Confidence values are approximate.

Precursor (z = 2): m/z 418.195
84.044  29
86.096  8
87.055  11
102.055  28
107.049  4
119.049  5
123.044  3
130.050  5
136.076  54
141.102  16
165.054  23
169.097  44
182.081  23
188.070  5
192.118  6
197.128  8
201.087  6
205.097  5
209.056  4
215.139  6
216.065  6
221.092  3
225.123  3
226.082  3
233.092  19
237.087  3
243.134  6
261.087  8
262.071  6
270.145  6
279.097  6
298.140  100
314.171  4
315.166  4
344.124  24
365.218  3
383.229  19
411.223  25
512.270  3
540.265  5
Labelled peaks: y1 +Y = 182.08, b2 +PA = 169.10, b3 +E = 298.14, b4 +I = 411.22, b5 +E = 540.27, y2-NH3 = 279.10, a2 = 141.10, a3 = 270.15, a4 = 383.23, a5 = 512.27, internal AE = 201.09, internal EI-CO = 215.14, internal EI-H2O = 225.12, internal EI = 243.13, internal AEI = 314.17, Imm-E-H2O = 84.04, Imm-L/I = 86.10, Imm-N = 87.06, Imm-E = 102.06, Imm-Y = 136.08
Hits: {"PAEIENY": "95%"}
Mods: none
Chemical formula: C37H54N8O14
Explained intensity: 73%
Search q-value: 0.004
Measured neutral mass: 834.375 Da
Stretches of unproven order: P1-A2

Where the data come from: Species sampled: Arabidopsis thaliana. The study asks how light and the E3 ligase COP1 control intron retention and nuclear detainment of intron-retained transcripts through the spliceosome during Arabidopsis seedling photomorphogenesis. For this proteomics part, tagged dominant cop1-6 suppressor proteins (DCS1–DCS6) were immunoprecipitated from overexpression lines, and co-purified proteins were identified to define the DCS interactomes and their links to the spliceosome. Recorded for this sample: genotype: DCS2 overexpression (YFP tag); treatment: immunoprecipitation bait DCS2 (YFP tag). For digestion, trypsin was used. Recorded with HCD fragmentation (instrument: Orbitrap Fusion).